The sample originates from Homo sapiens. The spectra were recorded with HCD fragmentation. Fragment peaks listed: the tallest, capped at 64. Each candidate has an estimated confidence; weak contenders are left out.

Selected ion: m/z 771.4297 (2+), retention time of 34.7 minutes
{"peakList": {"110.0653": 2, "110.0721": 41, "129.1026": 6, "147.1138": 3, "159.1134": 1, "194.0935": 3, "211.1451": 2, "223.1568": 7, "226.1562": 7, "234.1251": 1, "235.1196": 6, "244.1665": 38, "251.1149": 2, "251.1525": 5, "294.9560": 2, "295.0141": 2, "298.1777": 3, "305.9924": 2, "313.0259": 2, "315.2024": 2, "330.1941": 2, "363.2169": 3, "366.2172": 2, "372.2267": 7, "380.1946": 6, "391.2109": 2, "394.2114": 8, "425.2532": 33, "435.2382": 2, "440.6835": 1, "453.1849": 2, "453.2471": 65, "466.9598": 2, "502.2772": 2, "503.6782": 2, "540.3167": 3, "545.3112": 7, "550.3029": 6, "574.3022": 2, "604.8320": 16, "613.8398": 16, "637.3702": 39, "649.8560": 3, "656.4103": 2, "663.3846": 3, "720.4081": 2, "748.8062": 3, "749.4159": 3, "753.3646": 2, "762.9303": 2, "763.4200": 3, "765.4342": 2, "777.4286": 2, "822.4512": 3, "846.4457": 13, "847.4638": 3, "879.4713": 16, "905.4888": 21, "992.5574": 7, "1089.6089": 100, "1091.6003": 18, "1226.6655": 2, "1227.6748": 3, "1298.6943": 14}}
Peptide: TTLHPLGGQPPAGAPK, probability 99%
Modifications: none | Elemental formula: C69H112N20O20 | Precursor mass error: +5.6 ppm | Bonds covered: 12 of 15 | Protein match: A-kinase anchor protein 17A (AKAP17A, Q02040) | Taxon: Homo sapiens
Fragment annotation: {"1089.6089": "y12", "453.2471": "b4", "110.0721": "Imm-H", "637.3702": "y7", "244.1665": "y2", "425.2532": "a4", "905.4888": "b9", "613.8398": "y13++", "879.4713": "y10", "1298.6943": "b14", "394.2114": "internal-QPPA", "223.1568": "internal-LH-CO", "992.5574": "y11", "545.3112": "y12++", "226.1562": "y2-H2O", "372.2267": "y4", "235.1196": "internal-HP", "129.1026": "y1-H2O", "380.1946": "internal-GQPP", "550.3029": "b5", "251.1525": "internal-LH", "822.4512": "y9", "147.1138": "y1", "663.3846": "b6", "649.8560": "b14++", "298.1777": "b3-H2O", "540.3167": "y6", "720.4081": "b7", "1226.6655": "y13", "765.4342": "y8", "435.2382": "b4-H2O", "315.2024": "y3", "777.4286": "b8", "211.1451": "internal-PL"}